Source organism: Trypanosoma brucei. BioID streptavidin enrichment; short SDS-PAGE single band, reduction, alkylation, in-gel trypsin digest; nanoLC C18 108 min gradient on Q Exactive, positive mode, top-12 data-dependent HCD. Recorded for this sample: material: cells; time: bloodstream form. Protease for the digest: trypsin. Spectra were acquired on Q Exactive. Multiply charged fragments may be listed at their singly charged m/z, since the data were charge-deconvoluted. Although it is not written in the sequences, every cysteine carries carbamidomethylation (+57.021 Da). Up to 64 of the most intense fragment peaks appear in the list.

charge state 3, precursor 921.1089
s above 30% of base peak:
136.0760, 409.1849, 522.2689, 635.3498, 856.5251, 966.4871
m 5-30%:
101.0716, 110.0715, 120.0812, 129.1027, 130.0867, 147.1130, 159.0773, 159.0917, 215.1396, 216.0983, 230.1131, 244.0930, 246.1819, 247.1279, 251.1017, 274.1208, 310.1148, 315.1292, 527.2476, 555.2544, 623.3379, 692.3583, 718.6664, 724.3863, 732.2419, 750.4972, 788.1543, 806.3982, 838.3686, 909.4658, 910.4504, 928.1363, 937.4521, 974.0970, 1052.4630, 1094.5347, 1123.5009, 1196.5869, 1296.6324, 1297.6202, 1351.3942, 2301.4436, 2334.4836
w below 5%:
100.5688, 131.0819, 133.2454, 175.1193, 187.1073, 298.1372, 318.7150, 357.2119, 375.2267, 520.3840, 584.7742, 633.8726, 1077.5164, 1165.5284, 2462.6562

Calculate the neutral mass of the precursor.
2760.305 Da, obtained as 3 × (m/z − 1.00728).

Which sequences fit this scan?
GDHVIIGGGMDAQDVTTQGGQTTFEVK (99%)

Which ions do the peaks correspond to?
966.4871 y9; 522.2689 b5; 409.1849 b4; 635.3498 b6; 147.1130 y1; 246.1819 y2; 1296.6324 y12; 310.1148 b3; 909.4658 y8; 129.1027 y1-18; 724.3863 y6; 120.0812 imm. F; 1094.5347 y10; 1123.5009 b12; 130.0867 y1-17; 315.1292 DAQ internal; 1052.4630 b11; 110.0715 imm. H; 937.4521 b10; 101.0716 imm. Q; 623.3379 y5; 216.0983 QD-28 internal; 244.0930 QD internal; 230.1131 TQ internal; 1077.5164 y10-17; 375.2267 y3; 357.2119 y3-18

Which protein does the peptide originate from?
Eukaryotic translation initiation factor 3 subunit I (Tb11.01.1370, Q383W8), residues 251 to 277.

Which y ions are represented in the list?
y1, y2, y3, y5, y6, y8, y9, y10 and y12.